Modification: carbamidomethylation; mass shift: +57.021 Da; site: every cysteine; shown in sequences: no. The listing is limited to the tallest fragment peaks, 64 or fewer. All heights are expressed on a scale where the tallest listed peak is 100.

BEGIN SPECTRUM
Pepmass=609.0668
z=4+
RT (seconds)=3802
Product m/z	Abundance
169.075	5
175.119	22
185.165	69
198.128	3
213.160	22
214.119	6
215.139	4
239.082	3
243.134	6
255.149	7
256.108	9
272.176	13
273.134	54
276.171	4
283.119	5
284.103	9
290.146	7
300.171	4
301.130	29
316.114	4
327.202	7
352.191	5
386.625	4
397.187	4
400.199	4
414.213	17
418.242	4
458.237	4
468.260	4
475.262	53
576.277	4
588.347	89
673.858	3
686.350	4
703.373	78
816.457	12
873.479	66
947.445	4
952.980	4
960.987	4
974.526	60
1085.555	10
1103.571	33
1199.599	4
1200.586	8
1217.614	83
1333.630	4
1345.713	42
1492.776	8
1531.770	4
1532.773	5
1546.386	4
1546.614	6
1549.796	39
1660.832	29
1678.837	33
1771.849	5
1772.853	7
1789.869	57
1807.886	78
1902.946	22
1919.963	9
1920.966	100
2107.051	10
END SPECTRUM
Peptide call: IVNWLEEGFKNETGIDLGKDR, 99%
Modified residues: none
Elemental formula: C108H169N29O35
Calculated monoisotopic mass: 2432.2336 Da
Error: +1.8 ppm
Intensity explained: 92%
Backbone bonds with an ion: 19 of 20
Neutral mass: 2432.238 Da
Stretches of unproven order: I1-V2
What each peak is:
175.119 → y1
185.165 → a2
213.160 → b2
214.119 → internal VN
215.139 → internal LE-CO
243.134 → internal LE
272.176 → internal WL-CO
273.134 → internal NW-CO
276.171 → internal FK
290.146 → y2
300.171 → internal WL
301.130 → internal NW
316.114 → internal EEG
327.202 → b3
352.191 → y6++
400.199 → internal VNW
414.213 → internal NWL
418.242 → y3
458.237 → y4-NH3
475.262 → y4
588.347 → y5
686.350 → y6-NH3
703.373 → y6
816.457 → y7
873.479 → y8
960.987 → y17++
974.526 → y9
1085.555 → y10-H2O
1103.571 → y10
1199.599 → b10-NH3
1200.586 → y11-NH3
1217.614 → y11
1345.713 → y12
1492.776 → y13
1532.773 → y14-NH3
1549.796 → y14
1660.832 → y15-H2O
1678.837 → y15
1789.869 → y16-H2O
1807.886 → y16
1902.946 → y17-H2O
1920.966 → y17
2107.051 → y18

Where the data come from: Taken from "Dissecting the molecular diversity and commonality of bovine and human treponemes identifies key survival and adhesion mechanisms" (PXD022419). Sample conditions: organism: Treponema phagedenis; material: cell pellet. Proteins were cut into peptides with trypsin. The spectra were recorded on Q Exactive.